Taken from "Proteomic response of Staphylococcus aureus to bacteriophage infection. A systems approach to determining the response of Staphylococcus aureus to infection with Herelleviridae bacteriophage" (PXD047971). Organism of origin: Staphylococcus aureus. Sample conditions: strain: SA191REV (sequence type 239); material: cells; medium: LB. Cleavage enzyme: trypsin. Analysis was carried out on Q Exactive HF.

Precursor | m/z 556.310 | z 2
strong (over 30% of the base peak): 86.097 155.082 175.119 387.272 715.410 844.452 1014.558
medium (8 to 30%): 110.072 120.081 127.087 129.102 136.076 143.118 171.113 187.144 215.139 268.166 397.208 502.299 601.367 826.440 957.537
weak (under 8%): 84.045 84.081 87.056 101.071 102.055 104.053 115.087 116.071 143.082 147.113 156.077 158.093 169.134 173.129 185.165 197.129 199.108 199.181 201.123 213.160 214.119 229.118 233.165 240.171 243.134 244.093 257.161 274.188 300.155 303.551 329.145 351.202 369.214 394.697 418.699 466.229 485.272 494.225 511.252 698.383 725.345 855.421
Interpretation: PGLENVDIVR
Estimated confidence: 0.99
Could also be: none
PTMs: none | Matched intensity: 83% | Bond coverage: 9 of 9 | Protein match: Methylenetetrahydrofolate--tRNA-(uracil-5-)-methyltransferase TrmFO (trmFO, P64234) | Measured neutral mass: 1110.605 Da | Specificity: one end was not made by the enzyme | Residues the ladder does not order: none
Peaks accounted for:
mz,ion
175.119,y(1)
274.188,y(2)
387.272,y(3)
502.299,y(4)
601.367,y(5)
715.410,y(6)
844.452,y(7)
957.537,y(8)
1014.558,y(9)
155.082,b(2)
268.166,b(3)
397.208,b(4)
511.252,b(5)
725.345,b(7)
158.093,y(1)-NH3
257.161,y(2)-NH3
485.272,y(4)-NH3
698.383,y(6)-NH3
826.440,y(7)-H2O
494.225,b(5)-NH3
127.087,a(2)
240.171,a(3)
369.214,a(4)
143.118,internal-GL-CO
171.113,internal-GL
185.165,internal-IV-CO
201.123,internal-DI-CO
213.160,internal-IV
214.119,internal-NV
215.139,internal-LE-CO
229.118,internal-DI
243.134,internal-LE
244.093,internal-EN
300.155,internal-GLE
329.145,internal-NVD
84.045,imm. E-H2O
86.097,imm. L/I
87.056,imm. N
102.055,imm. E